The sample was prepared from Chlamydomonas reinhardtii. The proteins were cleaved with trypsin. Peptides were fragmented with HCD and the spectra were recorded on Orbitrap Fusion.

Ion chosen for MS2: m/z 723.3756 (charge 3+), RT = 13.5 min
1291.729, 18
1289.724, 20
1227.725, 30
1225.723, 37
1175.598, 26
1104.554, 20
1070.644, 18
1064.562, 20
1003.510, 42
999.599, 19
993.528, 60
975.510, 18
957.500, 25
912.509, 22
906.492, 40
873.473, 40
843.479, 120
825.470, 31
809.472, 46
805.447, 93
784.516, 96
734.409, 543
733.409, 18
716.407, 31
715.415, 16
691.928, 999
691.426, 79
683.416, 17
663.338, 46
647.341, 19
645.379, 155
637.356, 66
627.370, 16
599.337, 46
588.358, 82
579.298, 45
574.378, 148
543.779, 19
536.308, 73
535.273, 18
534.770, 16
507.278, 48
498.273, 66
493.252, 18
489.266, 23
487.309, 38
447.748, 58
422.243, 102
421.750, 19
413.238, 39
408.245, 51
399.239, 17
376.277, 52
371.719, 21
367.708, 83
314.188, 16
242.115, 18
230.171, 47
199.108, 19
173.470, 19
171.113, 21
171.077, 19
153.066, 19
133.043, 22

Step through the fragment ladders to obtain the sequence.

At charge 3+, a precursor m/z of 723.3756 gives a neutral mass of 2167.105 Da.

Stepping through the y ions from the C-terminus, beginning from water plus a proton (19.018):
y1 376.277: +357.259 = K(+229.16)
y2 536.308: +160.031 = C(+57.02)
y3 637.356: +101.048 = T
y4 734.409: +97.053 = P
y5 805.447: +71.038 = A
y6 906.492: +101.045 = T
y7 993.528: +87.036 = S
y8 1064.562: +71.034 = A
Delta (MH+ - last y): 1103.55 = residues left unassigned

b series read N-terminus first; origin at a proton (1.007):
b ion 487.309: +486.302 = a gap (could be R + T, after taking off the terminal +229.16, in either order)
b ion 588.358: +101.049 = T
b ion 645.379: +57.021 = G
b ion 843.479: +198.100 = a gap (could be P + T, in either order)
b ion 1003.510: +160.031 = C(+57.02)
b ion 1104.554: +101.044 = T
b ion 1175.598: +71.044 = A

These singly charged ions give only part of the sequence: {486.302}TG{198.100}C[+57.0215]TASTAPTC[+57.0215]K[+229.1629].

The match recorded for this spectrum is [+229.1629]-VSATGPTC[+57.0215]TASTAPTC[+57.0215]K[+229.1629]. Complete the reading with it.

486.302 = [+229.1629]-VSA (calculated 486.300)
198.100 = PT (calculated 198.100)
The whole peptide comes to 2167.102 Da, against 2167.105 measured.

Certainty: very strong
Assignments: immonium C(cam) (133.043) | cleaved tag (230.171) | y(4)²⁺ (367.708) | y(1) (376.277) | b(3) (487.309) | y(2) (536.308) | b(4) (588.358) | b(5)-H2O (627.370) | y(3) (637.356) | b(5) (645.379) | y(4) (734.409) | y(5) (805.447) | b(7)-H2O (825.470) | b(7) (843.479) | y(6) (906.492) | y(7)-H2O (975.510) | y(7) (993.528) | b(8) (1003.510) | y(8) (1064.562) | b(9) (1104.554) | b(10) (1175.598)